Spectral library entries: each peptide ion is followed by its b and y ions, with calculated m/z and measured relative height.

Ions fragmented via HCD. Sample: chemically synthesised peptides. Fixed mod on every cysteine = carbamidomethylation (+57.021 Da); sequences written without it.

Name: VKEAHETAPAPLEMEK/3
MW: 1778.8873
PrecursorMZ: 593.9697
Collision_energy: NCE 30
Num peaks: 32
147.113 6 y(1)
228.171 4 b(2)
276.155 3 y(2)
283.158 3 b(5)++
347.680 9 b(6)++
373.691 45 y(6)++
398.203 14 b(7)++
407.196 8 y(3)
409.210 2 y(7)++
433.722 31 b(8)++
457.736 40 y(8)++
482.248 14 b(9)++
493.255 3 y(9)++
517.767 13 b(10)++
536.238 8 y(4)
565.309 5 b(5)
566.293 3 b(11)++
649.323 8 y(5)
676.829 5 y(12)++
687.357 3 b(13)++
694.352 5 b(6)
712.348 3 y(13)++
746.375 100 y(6)
776.869 13 y(14)++
817.412 20 y(7)
840.917 13 y(15)++
866.437 39 b(8)
914.465 69 y(8)
985.502 9 y(9)
1034.526 12 b(10)
1086.550 6 y(10)
1215.593 2 y(11)

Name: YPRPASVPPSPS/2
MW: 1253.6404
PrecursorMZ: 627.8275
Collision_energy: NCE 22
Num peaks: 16
203.103 59 y(2)
387.187 4 y(4)
417.224 4 b(3)
434.737 9 b(8)++
483.264 9 b(9)++
484.240 89 y(5)
526.780 27 b(10)++
546.296 2 y(11)++
575.306 5 b(11)++
583.309 3 y(6)
585.314 1 b(5)
672.346 3 b(6)
771.415 100 b(7)
838.430 4 y(9)
868.468 5 b(8)
1052.552 65 b(10)

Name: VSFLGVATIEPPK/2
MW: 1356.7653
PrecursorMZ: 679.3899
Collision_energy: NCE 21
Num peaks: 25
147.113 1 y(1)
187.108 6 b(2)
244.166 2 y(2)
334.176 24 b(3)
341.218 61 y(3)
447.260 24 b(4)
470.261 12 y(4)
504.282 11 b(5)
512.805 3 y(10)++
583.345 7 y(5)
586.340 30 y(11)++
603.350 17 b(6)
629.856 3 y(12)++
674.387 8 b(7)
684.393 24 y(6)
755.430 54 y(7)
775.435 3 b(8)
854.498 20 y(8)
888.519 4 b(9)
911.520 100 y(9)
1017.562 23 b(10)
1024.604 24 y(10)
1114.614 1 b(11)
1171.672 10 y(11)
1258.704 4 y(12)

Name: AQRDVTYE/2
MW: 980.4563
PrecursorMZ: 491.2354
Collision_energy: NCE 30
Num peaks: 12
148.060 69 y(1)
200.103 5 b(2)
311.124 57 y(2)
336.177 8 b(6)++
356.204 3 b(3)
412.171 2 y(3)
417.709 4 b(7)++
471.231 11 b(4)
570.299 24 b(5)
671.347 100 b(6)
782.368 9 y(6)
834.410 37 b(7)

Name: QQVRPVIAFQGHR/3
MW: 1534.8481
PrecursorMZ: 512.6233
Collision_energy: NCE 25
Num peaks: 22
175.119 9 y(1)
249.133 2 y(4)++
257.124 2 b(2)
312.178 2 y(2)
322.667 12 y(5)++
354.711 2 b(6)++
358.185 11 y(6)++
369.199 23 y(3)
411.253 2 b(7)++
414.727 2 y(7)++
446.772 9 b(8)++
497.258 28 y(4)
512.788 100 y(9)++
590.839 6 y(10)++
640.373 29 y(11)++
644.326 31 y(5)
704.402 9 y(12)++
708.415 5 b(6)
715.363 25 y(6)
821.499 4 b(7)
828.448 6 y(7)
892.536 8 b(8)

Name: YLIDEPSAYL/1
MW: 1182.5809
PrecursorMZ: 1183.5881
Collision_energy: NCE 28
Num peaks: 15
277.155 13 b(2)
295.165 4 y(2)
366.202 3 y(3)
390.239 3 b(3)
453.234 2 y(4)
505.266 9 b(4)
550.287 100 y(5)
634.308 12 b(5)
679.330 5 y(6)
731.361 3 b(6)
794.357 1 y(7)
818.393 2 b(7)
889.430 14 b(8)
907.441 1 y(8)
1052.494 7 b(9)